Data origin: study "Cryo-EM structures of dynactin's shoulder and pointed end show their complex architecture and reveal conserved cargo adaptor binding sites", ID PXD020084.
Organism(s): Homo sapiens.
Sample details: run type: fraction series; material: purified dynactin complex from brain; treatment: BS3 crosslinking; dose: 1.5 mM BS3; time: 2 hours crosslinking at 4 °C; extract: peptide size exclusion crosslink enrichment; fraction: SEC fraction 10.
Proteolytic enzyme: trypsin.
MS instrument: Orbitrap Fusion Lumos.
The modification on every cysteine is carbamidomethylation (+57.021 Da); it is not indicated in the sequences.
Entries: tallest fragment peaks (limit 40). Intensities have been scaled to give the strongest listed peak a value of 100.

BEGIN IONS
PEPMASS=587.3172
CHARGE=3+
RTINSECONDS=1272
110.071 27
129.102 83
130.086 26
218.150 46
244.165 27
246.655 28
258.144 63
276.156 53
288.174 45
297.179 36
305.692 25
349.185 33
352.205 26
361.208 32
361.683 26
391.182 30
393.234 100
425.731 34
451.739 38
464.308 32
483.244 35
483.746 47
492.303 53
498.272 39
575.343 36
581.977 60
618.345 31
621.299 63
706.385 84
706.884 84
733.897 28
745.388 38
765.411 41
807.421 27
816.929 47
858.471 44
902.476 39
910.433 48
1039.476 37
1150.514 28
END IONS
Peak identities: y2 = 276.156 | y3 = 391.182 | y5 = 618.345 | y6 = 765.411 | y7 = 902.476 | y7++ = 451.739 | y12++ = 706.385 | b3 = 349.185 | b7 = 745.388 | b8 = 858.471 | b9++ = 498.272 | b14++ = 807.421 | y1-H2O = 129.102 | y1-NH3 = 130.086 | y2-H2O = 258.144 | b13-H2O++ = 733.897 | imm. H = 110.071 | y12++ isotope = 706.884
Rank 1: KGYPEVALHFVKDEK (prob. 99%)
PTMs: none; Calculated monoisotopic mass: 1758.9305 Da; Mass error: -0.4 ppm; Intensity explained: 47%; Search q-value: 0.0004; Species: Homo sapiens; Precursor neutral mass: 1758.930 Da